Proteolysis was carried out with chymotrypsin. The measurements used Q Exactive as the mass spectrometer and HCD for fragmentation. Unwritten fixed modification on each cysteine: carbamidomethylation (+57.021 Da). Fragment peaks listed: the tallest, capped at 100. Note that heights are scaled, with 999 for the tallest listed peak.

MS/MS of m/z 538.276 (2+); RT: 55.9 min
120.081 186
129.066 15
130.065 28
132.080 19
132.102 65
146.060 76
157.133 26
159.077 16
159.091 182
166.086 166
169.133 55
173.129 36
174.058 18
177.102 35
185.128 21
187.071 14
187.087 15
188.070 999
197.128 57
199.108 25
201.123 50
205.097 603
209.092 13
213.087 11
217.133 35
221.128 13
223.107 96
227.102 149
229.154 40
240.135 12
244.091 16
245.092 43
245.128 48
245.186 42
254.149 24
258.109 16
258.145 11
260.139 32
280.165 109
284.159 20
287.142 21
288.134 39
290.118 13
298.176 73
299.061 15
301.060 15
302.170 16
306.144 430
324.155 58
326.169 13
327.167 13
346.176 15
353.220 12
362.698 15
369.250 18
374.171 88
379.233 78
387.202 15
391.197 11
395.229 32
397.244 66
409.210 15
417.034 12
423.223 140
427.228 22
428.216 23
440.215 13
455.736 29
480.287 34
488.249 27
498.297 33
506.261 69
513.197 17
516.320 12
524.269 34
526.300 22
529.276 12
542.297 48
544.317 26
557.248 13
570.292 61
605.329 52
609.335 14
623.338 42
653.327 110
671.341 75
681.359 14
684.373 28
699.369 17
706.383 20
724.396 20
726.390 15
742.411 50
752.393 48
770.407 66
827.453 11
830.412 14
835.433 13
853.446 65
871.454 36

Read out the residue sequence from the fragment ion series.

The precursor is at m/z 538.276, its charge is 2+, and its neutral mass is 1074.537 Da.

y ions: C-terminus first, starting mass water plus a proton (19.018):
y1 205.097: +186.079 = W
y2 306.144: +101.047 = T
y4 506.261: +200.117 = a gap that could be L/I + S, or T + V
y5 605.329: +99.068 = V
Subtracting the last y ion from MH+: 470.22 = a gap (residues unknown)

Start at 1.007 (a proton) and follow the b series from the N-terminus:
b2 245.128: +244.121 = a gap that could be F + P, or L/I + M
b3 374.171: +129.043 = E
b5 570.292: +196.121 = a gap that could be P + V
b6 671.341: +101.049 = T
b7 770.407: +99.066 = V
b8 871.454: +101.047 = T
Beyond the last b ion, up to the whole peptide (MH+, less water): 186.08 = W

Across the two ladders, b 374.171 to the complement of y 605.329: 97.05 = P

Combined: [244.121 Da]EPVTVTW. These steps give only the mass of each gap.

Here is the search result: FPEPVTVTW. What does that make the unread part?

- FP: calculated 244.121, observed 244.121
Calculated mass 1074.539 Da; observed 1074.537 Da.

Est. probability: 99%
Annotated peaks:
m/z 205.097: y1
m/z 306.144: y2
m/z 506.261: y4
m/z 605.329: y5
m/z 245.128: b2
m/z 374.171: b3
m/z 570.292: b5
m/z 671.341: b6
m/z 770.407: b7
m/z 871.454: b8
m/z 187.087: y1-H2O
m/z 288.134: y2-H2O
m/z 387.202: y3-H2O
m/z 488.249: y4-H2O
m/z 684.373: y6-H2O
m/z 653.327: b6-H2O
m/z 752.393: b7-H2O
m/z 853.446: b8-H2O
m/z 217.133: a2
m/z 346.176: a3
m/z 542.297: a5
m/z 742.411: a7
m/z 529.276: parent-H2O²⁺
m/z 280.165: int(PVT-H2O)
m/z 284.159: int(TVT-H2O)
m/z 298.176: int(PVT)
m/z 302.170: int(TVT)
m/z 324.155: int(PEP)
m/z 326.169: int(EPV)
m/z 397.244: int(PVTV)
m/z 423.223: int(PEPV)
m/z 524.269: int(PEPVT)
m/z 623.338: int(PEPVTV)
m/z 120.081: immonium F
m/z 159.091: immonium W